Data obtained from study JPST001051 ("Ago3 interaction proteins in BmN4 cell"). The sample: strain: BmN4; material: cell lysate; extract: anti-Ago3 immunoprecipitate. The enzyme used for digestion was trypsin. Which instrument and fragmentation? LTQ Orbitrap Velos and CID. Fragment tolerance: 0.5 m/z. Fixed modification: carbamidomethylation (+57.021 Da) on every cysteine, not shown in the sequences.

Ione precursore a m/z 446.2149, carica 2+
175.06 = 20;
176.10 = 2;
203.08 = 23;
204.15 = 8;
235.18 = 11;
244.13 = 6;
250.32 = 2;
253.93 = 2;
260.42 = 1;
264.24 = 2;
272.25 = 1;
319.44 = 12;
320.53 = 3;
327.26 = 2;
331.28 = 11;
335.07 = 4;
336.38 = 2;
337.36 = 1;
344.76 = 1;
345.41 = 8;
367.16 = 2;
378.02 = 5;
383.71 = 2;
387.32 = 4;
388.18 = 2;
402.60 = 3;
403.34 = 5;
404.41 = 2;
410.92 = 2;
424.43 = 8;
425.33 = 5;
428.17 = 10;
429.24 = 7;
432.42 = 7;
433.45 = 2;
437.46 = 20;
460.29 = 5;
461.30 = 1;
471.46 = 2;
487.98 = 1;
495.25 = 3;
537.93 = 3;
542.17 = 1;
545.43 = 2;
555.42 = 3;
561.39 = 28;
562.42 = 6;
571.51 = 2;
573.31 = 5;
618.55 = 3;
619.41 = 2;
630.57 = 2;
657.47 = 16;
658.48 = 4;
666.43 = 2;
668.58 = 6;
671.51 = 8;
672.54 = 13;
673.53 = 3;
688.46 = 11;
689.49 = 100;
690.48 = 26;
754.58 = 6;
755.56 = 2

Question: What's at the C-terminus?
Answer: K (lysine).

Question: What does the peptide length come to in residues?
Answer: 8 residues long.

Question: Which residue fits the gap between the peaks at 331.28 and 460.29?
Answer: The observed gap, 129.01, agrees with the residue mass of glutamate (E), 129.04.

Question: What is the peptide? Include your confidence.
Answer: AMQELDGK
Confidence: 90%

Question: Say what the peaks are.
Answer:
- 319.44: y3
- 561.39: y5
- 689.49: y6
- 410.92: y7^2
- 203.08: b2
- 331.28: b3
- 460.29: b4
- 573.31: b5
- 688.46: b6
- 672.54: y6-17
- 555.42: b5-18
- 175.06: a2
- 437.46: p-18^2
- 461.30: b4 13C
- 562.42: y5 13C
- 673.53: y6-17 13C
- 690.48: y6 13C

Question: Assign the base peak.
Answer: The signal at m/z 689.49 corresponds to y6, namely the last 6 residues (QELDGK), charge 1+.

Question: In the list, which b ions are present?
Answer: b2, b3, b4, b5 and b6.

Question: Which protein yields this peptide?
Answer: RRM domain-containing protein (A0A8R2LVV3), residues 391 to 398 (shared; other genes: 7).